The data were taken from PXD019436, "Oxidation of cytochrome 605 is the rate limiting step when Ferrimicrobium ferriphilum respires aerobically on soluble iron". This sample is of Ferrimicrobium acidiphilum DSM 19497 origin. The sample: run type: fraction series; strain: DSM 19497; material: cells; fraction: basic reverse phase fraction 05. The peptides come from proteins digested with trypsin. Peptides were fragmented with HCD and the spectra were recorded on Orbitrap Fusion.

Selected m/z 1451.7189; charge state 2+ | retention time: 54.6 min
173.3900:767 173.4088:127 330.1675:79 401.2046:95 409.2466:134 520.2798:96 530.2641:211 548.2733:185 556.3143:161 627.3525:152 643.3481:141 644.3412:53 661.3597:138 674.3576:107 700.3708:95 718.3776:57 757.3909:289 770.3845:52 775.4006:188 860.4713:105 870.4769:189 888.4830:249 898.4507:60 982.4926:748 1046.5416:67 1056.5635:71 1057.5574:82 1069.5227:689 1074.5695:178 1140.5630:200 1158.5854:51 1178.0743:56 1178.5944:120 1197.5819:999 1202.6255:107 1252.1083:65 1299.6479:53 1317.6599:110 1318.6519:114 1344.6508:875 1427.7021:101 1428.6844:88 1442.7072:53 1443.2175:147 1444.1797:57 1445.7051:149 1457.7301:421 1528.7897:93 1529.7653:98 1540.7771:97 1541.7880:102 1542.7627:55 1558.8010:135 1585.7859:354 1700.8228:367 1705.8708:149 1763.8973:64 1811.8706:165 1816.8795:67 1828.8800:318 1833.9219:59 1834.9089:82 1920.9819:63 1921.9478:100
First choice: TLN(+0.98)AFLGGLWQDGALFGASPEEAFYVK - 0.95
PTMs: deamidation on N3
Molecular formula: C137H196N30O40
Theoretical neutral mass: 2901.4225 Da
Explained intensity: 80%
Bond coverage: 19 of 26
Source protein: Phage tail sheath protein (FEAC_28460, A0A0D8FR14)
Organism: Ferrimicrobium acidiphilum
Residues the ladder does not order: T1-N3, G13-A14, P20-E22, Y25-K27
Fragment assignments:
330.1675  b3+
401.2046  b4+
409.2466  y3+
520.2798  a5+
530.2641  b5-H2O+
548.2733  b5+
556.3143  y4+
627.3525  y5+
643.3481  b6-H2O+
661.3597  b6+
700.3708  b7-H2O+
718.3776  b7+
757.3909  b8-H2O+
775.4006  b8+
870.4769  b9-H2O+
888.4830  b9+
982.4926  y8+
1056.5635  b10-H2O+
1057.5574  b10-H2O+ isotope
1069.5227  y9+
1074.5695  b10+
1140.5630  y10+
1197.5819  y11+
1202.6255  b11+
1299.6479  b12-H2O+
1317.6599  b12+
1318.6519  b12+ isotope
1344.6508  y12+
1427.7021  b14-H2O+
1428.6844  b14-NH3+
1442.7072  p-H2O++
1443.2175  p-NH3++
1445.7051  b14+
1457.7301  y13+
1540.7771  b15-H2O+
1541.7880  b15-H2O+ isotope
1558.8010  b15+
1585.7859  y15+
1700.8228  y16+
1705.8708  b16+
1811.8706  y17-NH3+
1828.8800  y17+
1833.9219  b18+